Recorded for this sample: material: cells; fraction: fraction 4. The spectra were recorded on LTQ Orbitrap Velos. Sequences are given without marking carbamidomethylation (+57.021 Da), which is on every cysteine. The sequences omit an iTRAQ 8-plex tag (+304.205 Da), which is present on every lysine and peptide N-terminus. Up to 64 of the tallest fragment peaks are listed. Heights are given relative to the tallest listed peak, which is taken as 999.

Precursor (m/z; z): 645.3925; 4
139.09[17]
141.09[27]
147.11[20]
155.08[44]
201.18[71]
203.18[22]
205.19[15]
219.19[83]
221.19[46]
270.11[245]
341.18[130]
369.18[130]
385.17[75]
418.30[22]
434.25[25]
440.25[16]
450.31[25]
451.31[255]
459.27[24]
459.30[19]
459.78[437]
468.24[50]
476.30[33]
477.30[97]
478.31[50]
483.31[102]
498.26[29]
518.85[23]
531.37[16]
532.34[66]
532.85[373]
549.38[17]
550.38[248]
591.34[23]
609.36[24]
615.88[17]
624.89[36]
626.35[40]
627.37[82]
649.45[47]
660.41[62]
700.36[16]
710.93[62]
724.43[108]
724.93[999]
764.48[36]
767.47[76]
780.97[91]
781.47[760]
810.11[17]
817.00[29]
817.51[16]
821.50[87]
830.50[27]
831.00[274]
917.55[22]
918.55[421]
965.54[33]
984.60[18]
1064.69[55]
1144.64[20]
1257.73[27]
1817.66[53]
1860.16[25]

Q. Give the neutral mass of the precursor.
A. 2577.541 Da = 4 × (m/z − 1.00728).

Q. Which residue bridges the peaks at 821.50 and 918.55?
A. Gap 97.05: proline (P), residue mass 97.05.

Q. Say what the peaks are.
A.
451.31  y(1)
550.38  y(2)
649.45  y(3)
764.48  y(4)
821.50  y(5)
918.55  y(6)
459.78  y(6)^2
434.25  b(1)
483.31  b(3)^2
1064.69  b(4)
532.85  b(4)^2
624.89  b(6)^2
660.41  b(7)^2
724.93  b(8)^2
781.47  b(9)^2
831.00  b(10)^2
965.54  b(13)^2
615.88  b(6)-H2O^2
155.08  int PG
270.11  int PGD
369.18  int VPGD
385.17  int PSAE
468.24  int PGDVV
498.26  int PSAEL

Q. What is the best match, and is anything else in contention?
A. {"EVKVPSAELVPGDVVK": "99%"}

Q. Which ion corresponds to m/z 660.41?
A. The peak at m/z 660.41 is the ion b(7)^2, which here means the first 7 residues (EVKVPSA), charge 2+.

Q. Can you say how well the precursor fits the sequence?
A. Calculated m/z 645.3950 implies an error of -3.9 ppm.

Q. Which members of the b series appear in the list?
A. b1, b3, b4, b6, b7, b8, b9, b10 and b13.